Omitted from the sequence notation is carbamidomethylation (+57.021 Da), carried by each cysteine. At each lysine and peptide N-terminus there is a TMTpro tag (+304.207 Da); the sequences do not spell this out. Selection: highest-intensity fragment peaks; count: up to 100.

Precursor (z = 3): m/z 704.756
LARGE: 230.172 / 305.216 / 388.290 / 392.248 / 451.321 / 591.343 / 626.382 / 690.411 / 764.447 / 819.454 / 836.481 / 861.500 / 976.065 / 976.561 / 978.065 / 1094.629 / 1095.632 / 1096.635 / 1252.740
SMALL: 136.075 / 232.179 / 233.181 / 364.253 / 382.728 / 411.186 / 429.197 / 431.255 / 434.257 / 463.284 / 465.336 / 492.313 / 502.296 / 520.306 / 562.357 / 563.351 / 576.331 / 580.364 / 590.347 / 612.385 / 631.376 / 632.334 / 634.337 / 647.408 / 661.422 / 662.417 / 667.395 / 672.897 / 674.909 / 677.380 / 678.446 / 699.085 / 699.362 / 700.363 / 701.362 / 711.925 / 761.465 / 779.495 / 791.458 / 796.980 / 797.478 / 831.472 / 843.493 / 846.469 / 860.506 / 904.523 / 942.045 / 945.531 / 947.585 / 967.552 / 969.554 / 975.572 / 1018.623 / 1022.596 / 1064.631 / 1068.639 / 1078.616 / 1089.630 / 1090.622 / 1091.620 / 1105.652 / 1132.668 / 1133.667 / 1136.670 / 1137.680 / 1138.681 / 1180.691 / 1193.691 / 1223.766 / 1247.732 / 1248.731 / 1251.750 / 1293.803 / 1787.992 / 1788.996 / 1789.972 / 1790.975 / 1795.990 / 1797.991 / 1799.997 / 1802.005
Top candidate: SQAVEKPPSEK
Probability correct: 99%
Modified residues: only the fixed ones; Formula: C75[13C]21H161N17[15N]6O28; Calculated monoisotopic mass: 2111.2408 Da; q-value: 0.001; Source protein: Centromere protein V (CENPV, Q7Z7K6); Protein's organism: Homo sapiens; Neutral mass: 2111.246 Da
Marked peaks: tag ion 305.216, a1 364.253, y4++ 382.728, b1 392.248, PPSE internal 411.186, y5++ 431.255, y1 451.321, a2 492.313, b2-H2O 502.296, b2 520.306, y2-H2O 562.357, a3 563.351, y2 580.364, b3 591.343, b6++ 626.382, y6++ 647.408, VEK internal 661.422, a4 662.417, y3 667.395, b7++ 674.909, b4 690.411, precursor-NH3+++ 699.085, y7++ 711.925, y8++ 761.465, y4 764.447, a5 791.458, y9++ 796.980, y9++ M+1 797.478, b5 819.454, b10++ 831.472, y5-H2O 843.493, y5 861.500, a6 1223.766, b6 1251.750, y6 1293.803

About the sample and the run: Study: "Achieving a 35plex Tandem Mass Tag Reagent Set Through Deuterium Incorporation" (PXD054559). Taxon: Homo sapiens. Recorded for this sample: material: cells. The protease used was trypsin. MS2 fragmentation method: HCD.